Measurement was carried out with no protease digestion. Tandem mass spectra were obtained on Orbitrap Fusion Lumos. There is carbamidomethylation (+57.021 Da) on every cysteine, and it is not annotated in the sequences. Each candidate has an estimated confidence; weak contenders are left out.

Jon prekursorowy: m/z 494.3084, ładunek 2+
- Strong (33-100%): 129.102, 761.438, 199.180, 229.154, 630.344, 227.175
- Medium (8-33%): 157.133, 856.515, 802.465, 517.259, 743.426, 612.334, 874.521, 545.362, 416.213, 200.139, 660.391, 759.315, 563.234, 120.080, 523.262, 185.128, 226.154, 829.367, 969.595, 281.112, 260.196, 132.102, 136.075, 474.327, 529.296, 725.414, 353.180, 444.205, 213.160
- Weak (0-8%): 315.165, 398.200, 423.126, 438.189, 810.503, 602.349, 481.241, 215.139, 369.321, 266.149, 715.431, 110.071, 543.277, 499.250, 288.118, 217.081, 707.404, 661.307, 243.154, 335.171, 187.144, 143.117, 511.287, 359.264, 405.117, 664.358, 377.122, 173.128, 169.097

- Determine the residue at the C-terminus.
  Leucine or isoleucine (L/I).

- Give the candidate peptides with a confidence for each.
  ILTDAKTLL
How sure: very high
Could also be: nothing close

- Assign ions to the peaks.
  132.102 y(1)
474.327 y(4)
545.362 y(5)
660.391 y(6)
761.438 y(7)
874.521 y(8)
227.175 b(2)
743.426 b(7)
856.515 b(8)
229.154 y(4)-NH3^2+
725.414 b(7)-H2O
199.180 a(2)
715.431 a(7)
288.118 int. TDA
315.165 int. DAK
416.213 int. TDAK

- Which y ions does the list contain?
  y1, y4, y5, y6, y7 and y8.

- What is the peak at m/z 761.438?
  The ion at m/z 761.438 is y(7), corresponding to the last 7 residues (TDAKTLL), charge 1+.